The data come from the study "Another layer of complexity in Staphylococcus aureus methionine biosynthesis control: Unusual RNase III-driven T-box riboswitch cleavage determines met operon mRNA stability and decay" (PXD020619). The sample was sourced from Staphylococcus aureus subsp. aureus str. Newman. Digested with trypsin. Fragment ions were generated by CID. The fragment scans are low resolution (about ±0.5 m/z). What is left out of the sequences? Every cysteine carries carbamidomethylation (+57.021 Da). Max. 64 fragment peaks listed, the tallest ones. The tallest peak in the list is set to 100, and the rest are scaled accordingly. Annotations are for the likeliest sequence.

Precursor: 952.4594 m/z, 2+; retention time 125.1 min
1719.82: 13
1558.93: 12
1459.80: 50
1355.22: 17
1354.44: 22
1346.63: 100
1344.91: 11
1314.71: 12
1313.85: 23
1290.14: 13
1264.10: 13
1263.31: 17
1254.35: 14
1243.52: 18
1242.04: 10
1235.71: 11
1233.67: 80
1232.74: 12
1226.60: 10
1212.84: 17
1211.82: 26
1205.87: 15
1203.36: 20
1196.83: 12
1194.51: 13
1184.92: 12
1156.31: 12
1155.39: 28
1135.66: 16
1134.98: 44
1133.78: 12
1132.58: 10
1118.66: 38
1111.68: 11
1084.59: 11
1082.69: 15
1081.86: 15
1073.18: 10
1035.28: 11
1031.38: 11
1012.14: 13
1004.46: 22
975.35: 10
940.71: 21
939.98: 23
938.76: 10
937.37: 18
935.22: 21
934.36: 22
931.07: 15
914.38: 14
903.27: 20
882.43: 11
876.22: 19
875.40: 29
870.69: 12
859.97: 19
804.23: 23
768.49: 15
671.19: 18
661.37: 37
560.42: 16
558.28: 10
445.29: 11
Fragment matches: y3+ or b4+ at 445.29, b5+ at 558.28, y4+ at 560.42, y5+ at 661.37, b6+ at 671.19, b7-H2O+ at 768.49, y14++ at 859.97, y7+ at 875.40, y7+ M+1 at 876.22, b8-H2O+ at 882.43, y8+ at 1004.46, y9+ at 1118.66, b11-NH3+ at 1226.60, y10+ at 1233.67, b11+ at 1243.52, y11+ at 1346.63, y12+ at 1459.80, y13+ at 1558.93, b15+ at 1719.82
Top hit: GQCVILDNEDVTDFLR[Label:13C(6)15N(4)] (prob. 99%)
Elemental formula: C74[13C]6H128N18[15N]4O29S | Theoretical neutral mass: 1902.9021 Da | Precursor mass error: +1.1 ppm | Matched intensity: 42% | Bonds covered: 11 of 15 | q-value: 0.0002 | Source protein: Cytidylate kinase (cmk, A6QH26) | Residues: 72-87 | Species: Staphylococcus aureus